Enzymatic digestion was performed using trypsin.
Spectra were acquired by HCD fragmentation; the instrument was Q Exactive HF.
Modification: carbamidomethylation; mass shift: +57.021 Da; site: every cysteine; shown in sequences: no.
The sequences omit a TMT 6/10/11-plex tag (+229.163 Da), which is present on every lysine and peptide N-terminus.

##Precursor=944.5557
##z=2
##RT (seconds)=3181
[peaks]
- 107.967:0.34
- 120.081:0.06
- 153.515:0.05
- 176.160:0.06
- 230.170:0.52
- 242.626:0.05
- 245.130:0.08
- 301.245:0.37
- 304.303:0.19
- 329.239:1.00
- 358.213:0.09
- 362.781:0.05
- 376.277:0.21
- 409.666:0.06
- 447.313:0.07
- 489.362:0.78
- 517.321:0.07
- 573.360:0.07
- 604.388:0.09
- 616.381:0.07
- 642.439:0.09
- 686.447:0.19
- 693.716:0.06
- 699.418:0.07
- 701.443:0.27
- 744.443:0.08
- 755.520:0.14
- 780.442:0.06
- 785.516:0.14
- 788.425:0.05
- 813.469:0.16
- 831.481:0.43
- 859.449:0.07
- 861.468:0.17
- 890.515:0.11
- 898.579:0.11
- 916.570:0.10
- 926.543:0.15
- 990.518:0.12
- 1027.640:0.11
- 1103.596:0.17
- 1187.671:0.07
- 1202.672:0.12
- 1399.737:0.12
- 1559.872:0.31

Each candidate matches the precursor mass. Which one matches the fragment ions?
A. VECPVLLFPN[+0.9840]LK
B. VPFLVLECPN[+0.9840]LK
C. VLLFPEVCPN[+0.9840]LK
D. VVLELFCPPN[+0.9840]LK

Candidate B, VPFLVLECPN[+0.9840]LK.

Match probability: 0.99
Fragment matches: 329.239 is b1 | 489.362 is y2 | 230.170 is whole tag | 301.245 is a1 | 1559.872 is y11 | 701.443 is y4 | 376.277 is y1 | 686.447 is b4 | 1103.596 is y7 | 861.468 is y5 | 785.516 is b5 | 1399.737 is b10 | 990.518 is y6 | 1202.672 is y8 | 1027.640 is b7 | 358.213 is PFL internal | 604.388 is y3 | 245.130 is PF internal | 1187.671 is b8 | 573.360 is b3 | 780.442 is y11++ | 120.081 is immonium F